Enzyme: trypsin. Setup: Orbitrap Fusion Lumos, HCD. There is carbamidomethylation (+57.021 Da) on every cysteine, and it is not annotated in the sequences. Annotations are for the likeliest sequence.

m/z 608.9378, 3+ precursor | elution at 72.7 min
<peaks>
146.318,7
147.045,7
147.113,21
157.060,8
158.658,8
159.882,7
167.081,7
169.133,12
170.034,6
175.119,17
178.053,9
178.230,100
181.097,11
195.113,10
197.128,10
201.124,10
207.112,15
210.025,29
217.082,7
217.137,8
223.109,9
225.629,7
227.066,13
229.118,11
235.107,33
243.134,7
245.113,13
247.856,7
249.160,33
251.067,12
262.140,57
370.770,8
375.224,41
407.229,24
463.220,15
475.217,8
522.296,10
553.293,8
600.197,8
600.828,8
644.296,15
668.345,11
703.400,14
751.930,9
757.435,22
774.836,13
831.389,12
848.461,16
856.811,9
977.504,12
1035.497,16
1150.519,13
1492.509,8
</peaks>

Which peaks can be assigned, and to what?
249.160 a2, 407.229 y3, 147.113 y1, 1035.497 y8, 644.296 y10++, 774.836 y12++, 1150.519 y9, 668.345 y5

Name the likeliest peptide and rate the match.
  YLTCHDGFYFNPYK (very strong, 99%)

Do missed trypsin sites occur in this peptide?
No.

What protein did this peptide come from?
Chitin-binding type-2 domain-containing protein (A0A8W8J343, Magallana gigas), residues 136 to 149; it is shared, with other genes numbering 3.